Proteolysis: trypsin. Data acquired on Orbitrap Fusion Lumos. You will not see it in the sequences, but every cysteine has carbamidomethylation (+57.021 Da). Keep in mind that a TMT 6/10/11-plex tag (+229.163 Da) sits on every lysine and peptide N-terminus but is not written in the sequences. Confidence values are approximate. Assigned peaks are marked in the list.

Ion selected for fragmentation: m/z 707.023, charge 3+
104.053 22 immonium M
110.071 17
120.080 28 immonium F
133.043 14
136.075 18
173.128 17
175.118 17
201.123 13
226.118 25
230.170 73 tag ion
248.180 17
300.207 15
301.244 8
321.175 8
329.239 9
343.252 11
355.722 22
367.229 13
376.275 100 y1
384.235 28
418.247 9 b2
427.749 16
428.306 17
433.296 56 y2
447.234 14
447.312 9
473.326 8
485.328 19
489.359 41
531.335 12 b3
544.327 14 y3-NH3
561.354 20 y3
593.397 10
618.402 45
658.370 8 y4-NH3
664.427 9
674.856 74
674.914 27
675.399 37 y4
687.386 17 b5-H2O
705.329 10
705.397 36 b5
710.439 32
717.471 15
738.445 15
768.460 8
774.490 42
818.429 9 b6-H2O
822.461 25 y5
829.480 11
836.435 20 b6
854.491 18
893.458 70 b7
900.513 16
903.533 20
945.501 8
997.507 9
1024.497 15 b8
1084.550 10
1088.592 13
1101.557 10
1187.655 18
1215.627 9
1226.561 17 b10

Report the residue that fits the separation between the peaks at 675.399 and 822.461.
The gap amounts to 147.062; the matching residue is phenylalanine (F) at residue mass 147.068.

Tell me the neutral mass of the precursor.
(m/z − 1.00728) × 3 = 2118.047 Da.

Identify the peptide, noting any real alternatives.
1. STLSSMGMSDAFNQGK (prob. 99%)

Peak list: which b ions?
b2, b3, b5, b6, b7, b8 and b10.

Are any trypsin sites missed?
No.